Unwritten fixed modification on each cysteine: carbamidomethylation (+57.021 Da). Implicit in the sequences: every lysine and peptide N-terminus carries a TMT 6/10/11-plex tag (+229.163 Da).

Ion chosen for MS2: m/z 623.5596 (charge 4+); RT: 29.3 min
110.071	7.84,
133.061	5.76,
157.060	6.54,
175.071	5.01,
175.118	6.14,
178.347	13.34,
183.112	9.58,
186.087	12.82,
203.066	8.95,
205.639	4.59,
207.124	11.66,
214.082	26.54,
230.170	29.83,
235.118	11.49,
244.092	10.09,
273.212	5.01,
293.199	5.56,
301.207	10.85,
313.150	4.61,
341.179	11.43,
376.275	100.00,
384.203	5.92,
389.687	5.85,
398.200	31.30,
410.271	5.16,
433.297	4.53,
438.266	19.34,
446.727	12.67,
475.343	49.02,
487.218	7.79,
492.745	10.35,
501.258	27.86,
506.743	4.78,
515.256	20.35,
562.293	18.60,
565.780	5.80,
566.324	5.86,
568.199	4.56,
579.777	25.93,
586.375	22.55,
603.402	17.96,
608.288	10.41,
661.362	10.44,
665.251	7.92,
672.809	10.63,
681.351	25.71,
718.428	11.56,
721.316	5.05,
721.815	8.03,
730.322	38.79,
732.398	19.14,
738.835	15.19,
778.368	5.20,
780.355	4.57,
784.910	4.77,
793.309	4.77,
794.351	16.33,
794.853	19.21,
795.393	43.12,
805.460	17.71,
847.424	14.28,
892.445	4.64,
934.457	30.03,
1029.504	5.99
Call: AHQDNPHEGEDQVSDQVK (almost certain)
Mods: only the fixed ones; Molecular formula: C98[13C]8H165N29[15N]2O38; Calculated mass: 2490.2141 Da; Mass error: -1.9 ppm; Bond coverage: 17 of 17; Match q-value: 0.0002; Precursor neutral mass: 2490.209 Da; Stretches of unproven order: none
Ions assigned: 110.071 is immonium H, 175.071 is internal-SD-CO, 203.066 is internal-SD, 207.124 is internal-PH-CO, 230.170 is whole tag, 235.118 is internal-PH, 244.092 is internal-QD, 273.212 is a1, 301.207 is b1, 341.179 is b4++, 376.275 is y1, 389.687 is b5-NH3++, 398.200 is b5++, 410.271 is a2, 438.266 is b2, 446.727 is b6++, 475.343 is y2, 487.218 is b11+++, 506.743 is b7-NH3++, 515.256 is b7++, 566.324 is b3, 579.777 is b8++, 586.375 is y3-NH3, 603.402 is y3, 608.288 is b9++, 665.251 is internal-PHEGED, 672.809 is b10++, 681.351 is b4, 718.428 is y4, 721.316 is b11-H2O++, 721.815 is b11-NH3++, 730.322 is b11++, 778.368 is b5-NH3, 794.351 is b12++, 794.853 is b12++ iso1, 795.393 is b5, 805.460 is y5, 892.445 is b6, 1029.504 is b7

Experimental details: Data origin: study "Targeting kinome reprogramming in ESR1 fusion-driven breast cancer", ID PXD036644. Organisms in this study: Homo sapiens and Mus musculus. Experimental condition: material: patient-derived xenograft tumor; clinical group: ER-positive breast cancer; fraction: 04. Enzyme: trypsin. Tandem mass spectra were obtained on LTQ Orbitrap by means of HCD fragmentation.